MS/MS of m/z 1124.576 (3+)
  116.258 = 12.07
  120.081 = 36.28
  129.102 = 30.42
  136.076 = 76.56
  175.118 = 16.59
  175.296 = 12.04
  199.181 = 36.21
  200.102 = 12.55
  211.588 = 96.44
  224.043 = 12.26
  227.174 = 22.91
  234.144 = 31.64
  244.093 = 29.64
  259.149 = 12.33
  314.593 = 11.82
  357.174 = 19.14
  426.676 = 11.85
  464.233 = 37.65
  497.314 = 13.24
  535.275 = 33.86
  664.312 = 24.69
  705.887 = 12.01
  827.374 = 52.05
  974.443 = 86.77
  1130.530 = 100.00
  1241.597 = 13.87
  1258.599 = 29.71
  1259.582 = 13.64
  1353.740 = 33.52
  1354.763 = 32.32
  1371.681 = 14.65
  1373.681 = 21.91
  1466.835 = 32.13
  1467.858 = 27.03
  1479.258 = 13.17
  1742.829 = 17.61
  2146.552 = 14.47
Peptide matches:
- LLAQAVISGHSIYLYGANELQGVFYEATESK | 90%
Molecular formula: C154H235N37O48
Calculated monoisotopic mass: 3370.7085 Da
Intensity explained: 70%
Bond coverage: 14 of 30
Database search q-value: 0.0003
From protein: Uncharacterized protein YwjG (ywjG, P06629)
Location: 30-60
Organism: Bacillus subtilis
Precursor neutral mass: 3370.706 Da
Residues whose order the peaks leave open: A3-A5, V6-Y13, G16-E19, G22-V23, T28-E29, S30-K31
Labelled peaks: y(2) +SK 234.144, y(4) +TE 464.233, y(5) +A 535.275, y(6) +E 664.312, y(7) +Y 827.374, y(8) +F 974.443, y(10) +GV 1130.530, y(11) +Q 1258.599, y(12) +L 1371.681, y(16) 1742.829, b(2) +LL 227.174, b(5) +AQA 497.314, b(13) 1353.740, b(14) +L 1466.835, y(1)-18 129.102, a(2) 199.181, internal-AQ 200.102, internal-NE 244.093, internal-NEL 357.174, imm(F) 120.081, imm(Y) 136.076

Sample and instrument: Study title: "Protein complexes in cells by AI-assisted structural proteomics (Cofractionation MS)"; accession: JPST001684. Organism of origin: Bacillus subtilis subsp. subtilis str. 168. Sample details: strain: 168. Protease for the digest: trypsin. Measurements were performed with Q Exactive as the instrument.